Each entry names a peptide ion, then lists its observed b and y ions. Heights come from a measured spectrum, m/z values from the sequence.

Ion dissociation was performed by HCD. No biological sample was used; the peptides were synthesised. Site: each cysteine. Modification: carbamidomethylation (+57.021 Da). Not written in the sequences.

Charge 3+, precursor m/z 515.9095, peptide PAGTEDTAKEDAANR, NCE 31
m/z 169.097 (I 23) [b2]
m/z 175.119 (I 29) [y1]
m/z 226.119 (I 7) [b3]
m/z 289.162 (I 4) [y2]
m/z 327.166 (I 5) [b4]
m/z 360.199 (I 7) [y3]
m/z 402.204 (I 19) [y7++]
m/z 431.236 (I 30) [y4]
m/z 437.723 (I 18) [y8++]
m/z 488.246 (I 20) [y9++]
m/z 545.760 (I 13) [y10++]
m/z 546.263 (I 37) [y5]
m/z 571.236 (I 9) [b6]
m/z 610.281 (I 9) [y11++]
m/z 660.805 (I 12) [y12++]
m/z 675.306 (I 53) [y6]
m/z 689.316 (I 94) [y13++]
m/z 724.834 (I 100) [y14++]
m/z 803.401 (I 22) [y7]
m/z 874.438 (I 15) [y8]
m/z 975.485 (I 6) [y9]

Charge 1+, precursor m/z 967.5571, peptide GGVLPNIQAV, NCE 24
m/z 214.119 (I 1) [b3]
m/z 317.182 (I 1) [y3]
m/z 327.203 (I 2) [b4]
m/z 424.255 (I 2) [b5]
m/z 430.266 (I 1) [y4]
m/z 538.298 (I 6) [b6]
m/z 641.362 (I 100) [y6]
m/z 651.382 (I 35) [b7]
m/z 754.446 (I 12) [y7]
m/z 779.441 (I 22) [b8]
m/z 850.478 (I 23) [b9]

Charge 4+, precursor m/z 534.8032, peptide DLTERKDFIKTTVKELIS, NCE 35
m/z 106.050 (I 100) [y1]
m/z 219.134 (I 18) [y2]
m/z 229.118 (I 37) [b2]
m/z 330.166 (I 5) [b3]
m/z 429.719 (I 13) [b7++]
m/z 449.914 (I 5) [b11+++]
m/z 503.254 (I 5) [b8++]
m/z 559.317 (I 16) [b14+++]
m/z 559.796 (I 8) [b9++]
m/z 560.001 (I 5) [y14+++]
m/z 589.356 (I 8) [y5]
m/z 602.332 (I 47) [b15+++]
m/z 603.016 (I 24) [y15+++]
m/z 623.843 (I 32) [b10++]
m/z 636.698 (I 42) [y16+++]
m/z 640.026 (I 82) [b16+++]
m/z 674.367 (I 8) [b11++]
m/z 677.721 (I 11) [b17+++]
m/z 688.424 (I 5) [y6]
m/z 724.891 (I 8) [b12++]
m/z 743.405 (I 5) [b6]
m/z 774.425 (I 18) [b13++]
m/z 838.473 (I 11) [b14++]
m/z 858.432 (I 5) [b7]
m/z 902.994 (I 11) [b15++]
m/z 959.536 (I 8) [b16++]
m/z 1118.584 (I 3) [b9]

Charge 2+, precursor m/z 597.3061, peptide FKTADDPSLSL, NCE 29
m/z 132.102 (I 28) [y1]
m/z 219.134 (I 100) [y2]
m/z 276.171 (I 14) [b2]
m/z 332.218 (I 4) [y3]
m/z 377.218 (I 3) [b3]
m/z 388.185 (I 2) [b7++]
m/z 431.701 (I 4) [b8++]
m/z 448.255 (I 3) [b4]
m/z 488.243 (I 3) [b9++]
m/z 516.303 (I 11) [y5]
m/z 531.759 (I 8) [b10++]
m/z 563.282 (I 8) [b5]
m/z 631.330 (I 2) [y6]
m/z 678.309 (I 19) [b6]
m/z 775.362 (I 2) [b7]
m/z 862.394 (I 32) [b8]
m/z 918.441 (I 1) [y9]
m/z 975.478 (I 46) [b9]
m/z 1062.510 (I 13) [b10]

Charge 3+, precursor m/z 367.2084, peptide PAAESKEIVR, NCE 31
m/z 169.097 (I 26) [b2]
m/z 175.119 (I 74) [y1]
m/z 240.134 (I 24) [b3]
m/z 274.187 (I 29) [y2]
m/z 292.656 (I 2) [b6++]
m/z 322.708 (I 8) [y5++]
m/z 357.177 (I 4) [b7++]
m/z 366.224 (I 19) [y6++]
m/z 369.177 (I 14) [b4]
m/z 387.271 (I 55) [y3]
m/z 413.719 (I 2) [b8++]
m/z 430.745 (I 10) [y7++]
m/z 456.209 (I 8) [b5]
m/z 466.264 (I 37) [y8++]
m/z 501.783 (I 36) [y9++]
m/z 516.314 (I 100) [y4]
m/z 644.409 (I 14) [y5]
m/z 731.441 (I 37) [y6]
m/z 860.484 (I 19) [y7]
m/z 931.521 (I 4) [y8]

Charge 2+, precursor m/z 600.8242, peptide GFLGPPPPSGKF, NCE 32
m/z 166.086 (I 10) [y1]
m/z 205.097 (I 38) [b2]
m/z 294.181 (I 2) [y2]
m/z 316.674 (I 7) [y6++]
m/z 318.181 (I 15) [b3]
m/z 351.203 (I 2) [y3]
m/z 365.200 (I 15) [y7++]
m/z 375.203 (I 11) [b4]
m/z 413.727 (I 56) [y8++]
m/z 438.235 (I 1) [y4]
m/z 442.237 (I 3) [y9++]
m/z 472.255 (I 3) [b5]
m/z 535.287 (I 15) [y5]
m/z 569.308 (I 3) [b6]
m/z 632.340 (I 72) [y6]
m/z 729.393 (I 100) [y7]
m/z 826.446 (I 85) [y8]
m/z 883.467 (I 74) [y9]
m/z 996.551 (I 7) [y10]

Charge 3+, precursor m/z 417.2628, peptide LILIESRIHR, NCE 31
m/z 175.119 (I 23) [y1]
m/z 227.175 (I 13) [b2]
m/z 334.701 (I 17) [y5++]
m/z 399.222 (I 7) [y6++]
m/z 425.262 (I 3) [y3]
m/z 455.764 (I 20) [y7++]
m/z 512.307 (I 100) [y8++]
m/z 568.849 (I 22) [y9++]

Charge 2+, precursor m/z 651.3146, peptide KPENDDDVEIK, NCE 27
m/z 147.113 (I 54) [y1]
m/z 226.155 (I 31) [b2]
m/z 260.197 (I 100) [y2]
m/z 355.198 (I 8) [b3]
m/z 389.239 (I 10) [y3]
m/z 407.664 (I 2) [b7++]
m/z 457.199 (I 2) [b8++]
m/z 488.308 (I 38) [y4]
m/z 521.720 (I 8) [b9++]
m/z 578.262 (I 4) [b10++]
m/z 584.267 (I 8) [b5]
m/z 587.267 (I 87) [y10++]
m/z 603.335 (I 13) [y5]
m/z 699.294 (I 9) [b6]
m/z 718.362 (I 8) [y6]
m/z 814.321 (I 29) [b7]
m/z 833.389 (I 3) [y7]
m/z 913.390 (I 14) [b8]
m/z 947.432 (I 11) [y8]
m/z 1042.432 (I 65) [b9]
m/z 1076.474 (I 19) [y9]
m/z 1155.516 (I 24) [b10]
m/z 1173.527 (I 38) [y10]

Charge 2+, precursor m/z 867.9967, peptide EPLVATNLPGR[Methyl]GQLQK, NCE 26
m/z 275.171 (I 5) [y2]
m/z 340.187 (I 14) [b3]
m/z 388.255 (I 7) [y3]
m/z 439.255 (I 17) [b4]
m/z 510.292 (I 18) [b5]
m/z 613.354 (I 15) [y11++]
m/z 648.873 (I 27) [y12++]
m/z 698.407 (I 17) [y13++]
m/z 725.383 (I 8) [b7]
m/z 754.949 (I 7) [y14++]
m/z 794.944 (I 24) [b15++]
m/z 803.475 (I 46) [y15++]
m/z 838.467 (I 22) [b8]
m/z 897.526 (I 100) [y8]
m/z 1010.611 (I 24) [y9]
m/z 1124.653 (I 28) [y10]
m/z 1225.701 (I 42) [y11]
m/z 1296.738 (I 65) [y12]